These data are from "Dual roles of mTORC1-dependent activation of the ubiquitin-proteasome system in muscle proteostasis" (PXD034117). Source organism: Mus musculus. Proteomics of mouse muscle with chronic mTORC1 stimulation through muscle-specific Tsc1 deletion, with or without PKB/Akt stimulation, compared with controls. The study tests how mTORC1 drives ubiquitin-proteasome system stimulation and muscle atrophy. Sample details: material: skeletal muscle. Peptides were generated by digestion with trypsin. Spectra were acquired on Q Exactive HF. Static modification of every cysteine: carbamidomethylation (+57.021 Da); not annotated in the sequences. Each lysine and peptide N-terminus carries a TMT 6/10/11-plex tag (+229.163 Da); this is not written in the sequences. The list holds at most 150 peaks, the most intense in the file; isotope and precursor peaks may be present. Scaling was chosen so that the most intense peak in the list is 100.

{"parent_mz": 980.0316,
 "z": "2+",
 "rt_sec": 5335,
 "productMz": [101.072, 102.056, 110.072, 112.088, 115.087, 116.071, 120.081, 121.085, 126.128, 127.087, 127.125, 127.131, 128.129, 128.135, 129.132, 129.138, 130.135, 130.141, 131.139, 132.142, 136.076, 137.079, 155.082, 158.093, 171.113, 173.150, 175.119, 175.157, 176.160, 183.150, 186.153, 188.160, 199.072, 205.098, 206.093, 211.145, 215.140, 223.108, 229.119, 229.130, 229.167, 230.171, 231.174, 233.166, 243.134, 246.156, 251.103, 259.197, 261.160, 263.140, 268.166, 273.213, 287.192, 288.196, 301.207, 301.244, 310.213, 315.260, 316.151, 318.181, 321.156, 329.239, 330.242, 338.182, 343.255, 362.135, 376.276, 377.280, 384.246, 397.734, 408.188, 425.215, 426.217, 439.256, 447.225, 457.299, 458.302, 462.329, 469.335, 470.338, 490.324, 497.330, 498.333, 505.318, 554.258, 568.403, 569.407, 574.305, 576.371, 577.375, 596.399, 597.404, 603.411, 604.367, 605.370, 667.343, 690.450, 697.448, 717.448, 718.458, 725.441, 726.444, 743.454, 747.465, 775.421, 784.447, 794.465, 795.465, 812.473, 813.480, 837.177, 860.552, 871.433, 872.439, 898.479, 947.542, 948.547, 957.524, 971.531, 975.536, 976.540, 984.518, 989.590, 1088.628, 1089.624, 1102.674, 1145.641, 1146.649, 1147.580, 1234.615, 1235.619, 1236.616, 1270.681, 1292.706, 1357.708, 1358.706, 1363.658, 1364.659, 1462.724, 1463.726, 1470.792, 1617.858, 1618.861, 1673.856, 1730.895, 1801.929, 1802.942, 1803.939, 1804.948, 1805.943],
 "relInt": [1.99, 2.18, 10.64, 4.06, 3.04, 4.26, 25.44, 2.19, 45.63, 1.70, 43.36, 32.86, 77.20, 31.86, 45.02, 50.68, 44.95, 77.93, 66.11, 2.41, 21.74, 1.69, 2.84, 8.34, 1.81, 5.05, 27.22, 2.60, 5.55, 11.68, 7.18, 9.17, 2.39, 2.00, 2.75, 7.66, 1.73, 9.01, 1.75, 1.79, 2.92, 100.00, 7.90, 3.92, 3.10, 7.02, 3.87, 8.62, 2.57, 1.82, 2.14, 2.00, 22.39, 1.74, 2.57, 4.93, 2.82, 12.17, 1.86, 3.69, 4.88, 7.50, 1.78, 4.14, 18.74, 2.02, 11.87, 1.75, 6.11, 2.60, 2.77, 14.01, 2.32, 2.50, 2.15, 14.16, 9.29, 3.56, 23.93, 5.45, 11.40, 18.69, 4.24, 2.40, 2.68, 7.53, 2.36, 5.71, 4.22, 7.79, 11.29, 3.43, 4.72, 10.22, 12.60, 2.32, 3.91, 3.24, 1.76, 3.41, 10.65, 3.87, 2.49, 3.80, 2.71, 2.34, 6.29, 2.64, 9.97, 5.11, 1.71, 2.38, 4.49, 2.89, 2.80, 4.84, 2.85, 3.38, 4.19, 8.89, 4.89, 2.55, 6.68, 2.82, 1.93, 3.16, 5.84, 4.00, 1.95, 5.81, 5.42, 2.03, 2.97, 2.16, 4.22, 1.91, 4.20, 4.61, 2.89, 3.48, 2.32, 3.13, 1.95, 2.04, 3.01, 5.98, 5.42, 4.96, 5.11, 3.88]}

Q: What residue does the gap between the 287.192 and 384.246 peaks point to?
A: A difference of 97.054 is observed; it matches proline (P), residue mass 97.053.

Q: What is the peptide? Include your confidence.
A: GPIVESYIGFIESYR - 99%

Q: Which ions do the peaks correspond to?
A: E immonium at 102.056 | R-NH3 immonium at 112.088 | F immonium at 120.081 | F immonium 13C at 121.085 | reporter at 126.128 | reporter at 127.125 | reporter at 127.131 | reporter at 128.129 | reporter at 128.135 | reporter at 129.132 | reporter at 129.138 | reporter at 130.135 | reporter at 130.141 | reporter at 131.139 | reporter 13C at 132.142 | Y immonium at 136.076 | Y immonium 13C at 137.079 | y1-NH3 at 158.093 | y1 at 175.119 | tag ion at 230.171 | tag ion 13C at 231.174 | a1 at 259.197 | b1 at 287.192 | b1 13C at 288.196 | int PIV at 310.213 | int VES at 316.151 | int IGF at 318.181 | y2-NH3 at 321.156 | y2 at 338.182 | b2 at 384.246 | y3-NH3 at 408.188 | y3 at 425.215 | y3 13C at 426.217 | int PIVE at 439.256 | int GFIE at 447.225 | a3 at 469.335 | a3 13C at 470.338 | b3 at 497.330 | b3 13C at 498.333 | y4 at 554.258 | a4 at 568.403 | a4 13C at 569.407 | b4 at 596.399 | b4 13C at 597.404 | y5 at 667.343 | a5 at 697.448 | b5 at 725.441 | b5 13C at 726.444 | b6-H2O at 794.465 | b6-H2O 13C at 795.465 | b6 at 812.473 | b6 13C at 813.480 | y7 at 871.433 | y7 13C at 872.439 | a7 at 947.542 | a7 13C at 948.547 | b7-H2O at 957.524 | b7 at 975.536 | b7 13C at 976.540 | y8 at 984.518 | b8 at 1088.628 | b8 13C at 1089.624 | b9 at 1145.641 | b9 13C at 1146.649 | y9 at 1147.580 | y10 at 1234.615 | y10 13C at 1235.619 | y10 13C2 at 1236.616 | b10 at 1292.706 | y11 at 1363.658 | y11 13C at 1364.659 | y12 at 1462.724 | y12 13C at 1463.726